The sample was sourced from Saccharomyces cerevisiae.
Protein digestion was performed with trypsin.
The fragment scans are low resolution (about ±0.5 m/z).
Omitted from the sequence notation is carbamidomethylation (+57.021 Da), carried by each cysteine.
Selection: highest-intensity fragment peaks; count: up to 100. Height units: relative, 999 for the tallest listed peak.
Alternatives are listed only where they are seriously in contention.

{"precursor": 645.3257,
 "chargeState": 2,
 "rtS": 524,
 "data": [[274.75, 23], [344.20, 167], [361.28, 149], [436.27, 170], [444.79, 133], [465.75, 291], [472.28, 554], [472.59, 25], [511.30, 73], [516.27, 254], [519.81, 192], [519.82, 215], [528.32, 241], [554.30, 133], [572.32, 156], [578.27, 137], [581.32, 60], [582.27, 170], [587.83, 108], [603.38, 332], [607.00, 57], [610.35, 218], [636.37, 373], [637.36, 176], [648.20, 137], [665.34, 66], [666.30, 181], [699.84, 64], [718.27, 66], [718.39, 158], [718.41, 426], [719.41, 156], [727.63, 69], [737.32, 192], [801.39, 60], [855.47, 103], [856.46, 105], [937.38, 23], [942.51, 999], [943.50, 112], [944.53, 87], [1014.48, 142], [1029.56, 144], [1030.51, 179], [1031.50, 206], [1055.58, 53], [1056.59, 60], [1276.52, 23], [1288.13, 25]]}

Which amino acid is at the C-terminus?
The residue is lysine (K).

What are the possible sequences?
AYISHDGGQTIK 99%

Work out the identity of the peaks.
344.20	b_6++ or y_3-NH3
361.28	y_3
528.32	y_5-H2O or y_10++
554.30	b_5-H2O
572.32	b_5
603.38	y_6
636.37	p-H2O++
718.41	y_7
719.41	y_7 iso1
801.39	b_8
855.47	y_8
942.51	y_9
943.50	y_9 iso1
1030.51	b_10
1055.58	y_10

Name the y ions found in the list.
y3, y6, y7, y8, y9 and y10.

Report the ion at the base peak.
The ion y_9 accounts for m/z 942.51: the last 9 residues (SHDGGQTIK), charge 1+.

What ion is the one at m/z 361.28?
You are looking at y_3 at m/z 361.28, which corresponds to the last 3 residues (TIK), charge 1+.

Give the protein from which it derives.
Vacuolar protein sorting/targeting protein VPS10 (PEP1, P32319), residues 763 to 774 (shared; other genes: 3).